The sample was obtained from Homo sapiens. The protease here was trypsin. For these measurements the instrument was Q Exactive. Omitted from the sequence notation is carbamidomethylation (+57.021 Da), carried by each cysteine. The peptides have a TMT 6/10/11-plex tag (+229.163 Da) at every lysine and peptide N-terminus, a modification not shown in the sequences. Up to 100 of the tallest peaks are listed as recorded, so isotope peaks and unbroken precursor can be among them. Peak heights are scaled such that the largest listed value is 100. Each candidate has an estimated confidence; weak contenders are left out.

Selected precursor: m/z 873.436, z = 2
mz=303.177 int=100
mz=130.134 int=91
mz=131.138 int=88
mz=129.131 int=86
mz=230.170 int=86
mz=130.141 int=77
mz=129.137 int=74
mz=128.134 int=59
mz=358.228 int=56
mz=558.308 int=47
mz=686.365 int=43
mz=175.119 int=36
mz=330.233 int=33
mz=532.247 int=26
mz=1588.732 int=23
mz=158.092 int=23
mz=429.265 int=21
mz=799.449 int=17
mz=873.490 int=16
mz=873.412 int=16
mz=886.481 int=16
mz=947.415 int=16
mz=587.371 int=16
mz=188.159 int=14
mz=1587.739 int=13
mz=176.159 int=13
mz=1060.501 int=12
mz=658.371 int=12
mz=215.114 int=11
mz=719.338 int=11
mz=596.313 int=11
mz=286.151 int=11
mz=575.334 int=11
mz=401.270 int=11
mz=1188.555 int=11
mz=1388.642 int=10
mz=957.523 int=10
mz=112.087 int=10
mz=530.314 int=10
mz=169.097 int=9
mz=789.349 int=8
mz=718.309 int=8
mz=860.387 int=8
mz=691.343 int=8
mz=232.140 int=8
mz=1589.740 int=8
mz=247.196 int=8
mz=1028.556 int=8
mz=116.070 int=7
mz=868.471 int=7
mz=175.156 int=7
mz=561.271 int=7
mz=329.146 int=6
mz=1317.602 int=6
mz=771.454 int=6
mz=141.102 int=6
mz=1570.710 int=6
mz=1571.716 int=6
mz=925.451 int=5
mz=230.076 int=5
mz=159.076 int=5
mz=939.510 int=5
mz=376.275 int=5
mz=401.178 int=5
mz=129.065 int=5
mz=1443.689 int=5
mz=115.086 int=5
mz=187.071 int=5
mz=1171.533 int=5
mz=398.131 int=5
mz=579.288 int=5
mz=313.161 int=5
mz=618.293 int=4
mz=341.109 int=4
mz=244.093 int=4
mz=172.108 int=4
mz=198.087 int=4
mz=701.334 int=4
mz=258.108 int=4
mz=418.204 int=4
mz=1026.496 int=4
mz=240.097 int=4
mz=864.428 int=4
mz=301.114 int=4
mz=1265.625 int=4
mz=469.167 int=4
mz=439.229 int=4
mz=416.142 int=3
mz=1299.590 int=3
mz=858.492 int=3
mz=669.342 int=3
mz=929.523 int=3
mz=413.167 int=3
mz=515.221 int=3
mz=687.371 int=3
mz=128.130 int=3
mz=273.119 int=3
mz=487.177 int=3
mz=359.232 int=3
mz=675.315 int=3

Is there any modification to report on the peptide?
None.

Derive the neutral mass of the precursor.
With 1.00728 as the proton mass, (m/z − 1.00728) × 2 = 1744.857 Da.

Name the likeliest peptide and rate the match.
  QAEQLSAAGEGGDAGR 99%

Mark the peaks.
112.087 [Imm-R-NH3], 128.130 [reporter], 128.134 [reporter], 129.065 [int AG], 129.131 [reporter], 129.137 [reporter], 130.134 [reporter], 130.141 [reporter], 131.138 [reporter], 158.092 [y1-NH3], 159.076 [int SA], 175.119 [y1], 187.071 [int GE], 215.114 [y2-NH3], 230.076 [int GGD], 230.170 [whole tag], 232.140 [y2], 240.097 [int EQ-H2O], 244.093 [int GEG], 258.108 [int EQ], 286.151 [y3-NH3], 301.114 [int GEGG], 303.177 [y3], 329.146 [int AEQ], 330.233 [a1], 358.228 [b1], 359.232 [b1 isotope], 401.178 [y4-NH3], 401.270 [a2], 418.204 [y4], 429.265 [b2], 515.221 [y6-NH3], 530.314 [a3], 532.247 [y6], 558.308 [b3], 658.371 [a4], 669.342 [b4-NH3], 686.365 [b4], 687.371 [b4 isotope], 718.309 [y8], 771.454 [a5], 789.349 [y9], 799.449 [b5], 858.492 [a6], 860.387 [y10], 864.428 [prec-H2O++], 868.471 [b6-H2O], 886.481 [b6], 929.523 [a7], 939.510 [b7-H2O], 947.415 [y11], 957.523 [b7], 1028.556 [b8], 1060.501 [y12], 1171.533 [y13-NH3], 1188.555 [y13], 1299.590 [y14-H2O], 1317.602 [y14], 1388.642 [y15], 1443.689 [b13]

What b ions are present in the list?
b1, b2, b3, b4, b5, b6, b7, b8 and b13.

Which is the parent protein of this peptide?
RNA-binding protein PNO1 (PNO1, Q9NRX1), residues 31 to 46.

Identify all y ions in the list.
y1, y2, y3, y4, y6, y8, y9, y10, y11, y12, y13, y14 and y15.